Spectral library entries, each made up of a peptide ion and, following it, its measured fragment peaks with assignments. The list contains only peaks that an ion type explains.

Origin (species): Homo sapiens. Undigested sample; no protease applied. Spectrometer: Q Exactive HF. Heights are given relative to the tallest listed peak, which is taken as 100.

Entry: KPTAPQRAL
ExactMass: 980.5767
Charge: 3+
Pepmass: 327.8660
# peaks
70.07 | 100 imm P
84.04 | 9 imm Q-NH3
84.08 | 25 imm K-NH3
86.10 | 21 imm L/I
101.07 | 5 imm Q
132.10 | 3 y(1)+
181.10 | 3 int(PT-H2O)
199.11 | 2 int(PT)
209.13 | 6 b(2)-NH3+
219.14 | 3 y(6)+++
226.12 | 3 int(PQ)
226.15 | 21 b(2)+
252.13 | 6 int(PTA-H2O)
270.14 | 5 int(PTA)
309.19 | 4 b(3)-H2O+
359.24 | 10 y(3)+
382.22 | 3 int(PQR)
398.24 | 20 b(4)+
470.27 | 25 y(4)-NH3+
487.30 | 31 y(4)+
584.35 | 22 y(5)+
$$$$
Est. probability: 99%

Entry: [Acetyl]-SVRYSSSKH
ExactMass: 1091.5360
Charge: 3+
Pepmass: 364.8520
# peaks
84.08 | 74 imm K-NH3
102.06 | 21 a(1)+
110.07 | 33 imm H
112.09 | 3 imm R-NH3
130.05 | 18 b(1)+
136.08 | 47 imm Y
156.08 | 100 y(1)+
371.20 | 6 y(3)+
385.22 | 27 b(3)+
432.72 | 3 y(7)++
458.24 | 8 y(4)+
520.29 | 4 a(4)+
545.27 | 3 y(5)+
548.28 | 10 b(4)+
617.31 | 3 b(5)-H2O+
963.51 | 6 y(8)+
$$$$
Est. probability: 99%

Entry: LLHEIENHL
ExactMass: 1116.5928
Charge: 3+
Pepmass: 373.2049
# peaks
84.04 | 3 imm E-H2O
86.10 | 100 imm L/I
102.06 | 4 imm E
110.07 | 36 imm H
132.10 | 2 y(1)+
199.18 | 2 a(2)+
251.15 | 25 y(2)-H2O+
267.11 | 3 int(HE)
269.16 | 5 y(2)+
364.23 | 3 b(3)+
380.19 | 5 int(LHE)
381.15 | 1 int(ENH)
383.20 | 4 y(3)+
465.28 | 2 a(4)+
493.28 | 3 b(4)+
494.24 | 3 y(4)-H2O+
495.22 | 2 y(4)-NH3+
512.25 | 3 y(4)+
625.33 | 6 y(5)+
736.36 | 6 y(6)-H2O+
737.35 | 4 y(6)-NH3+
754.38 | 14 y(6)+
$$$$
Est. probability: 98%

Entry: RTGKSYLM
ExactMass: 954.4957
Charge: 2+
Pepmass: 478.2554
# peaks
84.08 | 25 imm K-NH3
86.10 | 77 imm L/I
104.05 | 9 imm M
136.08 | 26 imm Y
150.06 | 32 y(1)+
258.16 | 4 b(2)+
263.14 | 27 y(2)+
338.18 | 6 b(6)-H2O++
443.27 | 23 b(4)+
512.30 | 10 b(5)-H2O+
530.30 | 9 b(5)+
665.37 | 7 a(6)+
693.37 | 29 b(6)+
778.46 | 100 a(7)+
806.45 | 12 b(7)+
$$$$
Est. probability: 98%

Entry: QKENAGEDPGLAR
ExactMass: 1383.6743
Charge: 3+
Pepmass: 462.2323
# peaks
101.07 | 3 a(1)+
102.06 | 11 imm E
120.08 | 2 b(2)-H2O++
127.09 | 3 int(PG-CO)
155.08 | 3 int(PG)
159.08 | 3 int(GE-CO)
175.12 | 8 y(1)+
186.09 | 2 int(NA)
187.07 | 5 int(GE)
227.07 | 4 int(ED-H2O)
239.15 | 3 b(2)-H2O+
240.13 | 5 b(2)-NH3+
245.08 | 3 int(ED)
246.16 | 5 y(2)+
359.24 | 6 y(3)+
369.18 | 3 b(3)-NH3+
386.20 | 2 b(3)+
416.26 | 24 y(4)+
496.29 | 3 y(5)-NH3+
513.32 | 100 y(5)+
554.26 | 3 b(5)-NH3+
611.28 | 3 b(6)-NH3+
628.34 | 5 y(6)+
854.36 | 3 b(8)-H2O+
855.35 | 4 b(8)-NH3+
872.38 | 3 b(8)+
$$$$
Est. probability: 99%

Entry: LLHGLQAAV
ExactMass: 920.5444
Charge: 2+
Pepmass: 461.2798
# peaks
72.08 | 96 imm V
84.04 | 15 imm Q-NH3
86.10 | 100 imm L/I
101.07 | 10 imm Q
115.09 | 14 int(AA-CO)
118.09 | 95 y(1)+
143.08 | 22 int(AA)
171.11 | 4 y(2)-H2O+
189.12 | 35 y(2)+
308.17 | 5 int(LHG)
331.70 | 4 b(6)++
364.23 | 5 b(3)+
367.22 | 4 b(7)++
393.26 | 6 a(4)+
421.26 | 8 b(4)+
436.23 | 4 int(HGLQ)
506.34 | 7 a(5)+
534.34 | 11 b(5)+
634.41 | 4 a(6)+
662.40 | 15 b(6)+
733.44 | 48 b(7)+
804.47 | 10 b(8)+
$$$$
Est. probability: 99%